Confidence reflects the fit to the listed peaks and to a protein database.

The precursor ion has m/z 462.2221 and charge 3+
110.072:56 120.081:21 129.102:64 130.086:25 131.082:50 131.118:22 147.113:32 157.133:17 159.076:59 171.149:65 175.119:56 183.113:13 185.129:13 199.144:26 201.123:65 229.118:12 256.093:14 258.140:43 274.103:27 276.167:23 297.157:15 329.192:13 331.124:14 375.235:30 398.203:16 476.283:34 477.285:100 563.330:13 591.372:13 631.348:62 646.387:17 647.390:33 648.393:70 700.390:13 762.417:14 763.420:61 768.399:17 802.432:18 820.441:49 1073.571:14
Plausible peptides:
1. LQEDMHELNQK, probability 90%
Formula: C57H93N17O21S
Calculated mass: 1383.6453 Da
Error: -0.6 ppm
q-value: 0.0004
Stretches of unproven order: L1-M5, E7-Q10
Interpreted peaks:
ion	m/z
y1-H2O	129.102
y5	631.348
imm. H	110.072
y2-NH3	258.140
y1	147.113
y1-NH3	130.086
y6	768.399

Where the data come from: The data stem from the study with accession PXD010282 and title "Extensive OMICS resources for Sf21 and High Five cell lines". The study's record names Spodoptera frugiperda and Trichoplusia ni. The sample: strain: Sf21; material: cells; extract: tryptic peptides, high pH reversed-phase prefractionated; method: MaxQuant Andromeda peak list, HCD FTMS. Enzymatic digestion was performed using trypsin. These are deconvoluted peaks, so an ion of higher charge, the precursor included, can appear at its 1+ m/z.